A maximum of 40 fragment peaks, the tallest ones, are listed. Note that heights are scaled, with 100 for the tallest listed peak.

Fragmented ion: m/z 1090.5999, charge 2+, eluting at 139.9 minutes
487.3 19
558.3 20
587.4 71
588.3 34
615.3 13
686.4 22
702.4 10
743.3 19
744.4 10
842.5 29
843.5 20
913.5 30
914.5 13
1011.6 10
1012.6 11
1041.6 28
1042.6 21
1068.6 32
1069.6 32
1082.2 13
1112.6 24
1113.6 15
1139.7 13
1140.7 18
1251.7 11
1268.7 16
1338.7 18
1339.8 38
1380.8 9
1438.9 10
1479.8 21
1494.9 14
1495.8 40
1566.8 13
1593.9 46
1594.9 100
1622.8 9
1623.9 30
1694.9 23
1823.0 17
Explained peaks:
587.4	y5
1593.9	b16
588.3	y5 M+1
1068.6	y10
913.5	b9
842.5	b8
1041.6	b10
1112.6	b11
686.4	b6
1042.6	b10 M+1
843.5	b8 M+1
558.3	b4
487.3	b3
743.3	b7
1338.7	y13
1113.6	b11 M+1
1494.9	y15
1139.7	y11
914.5	y8
615.3	b5
744.4	b7 M+1
702.4	y6
1011.6	y9
1622.8	y17
Hits:
- (tmt)-EGAAGAGVAQAGPLVDGELLR - 99%
Mods: a TMT 6/10/11-plex tag on the N-terminus
Molecular formula: C91[13C]4H159N26[15N]O31
Precursor mass error: +2.4 ppm
Share of listed intensity explained: 57%
Order taken from the database: E1-A3, L14-V15, G17-R21

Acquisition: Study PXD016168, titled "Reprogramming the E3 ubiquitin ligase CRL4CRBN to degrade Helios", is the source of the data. Sample organism: Homo sapiens. The sample: run type: fraction series; strain: Jurkat; material: cells; health: T-cell acute lymphoblastic leukemia cell line; time: 4 hours; tmt channels: vehicle (DMSO) x3, ALV1 1 µM, ALV2 1 µM; fraction: 7. Enzyme: trypsin. Precursors were fragmented using CID; instrument: Orbitrap Fusion Lumos. Expect fragment mass errors of up to 0.5 m/z.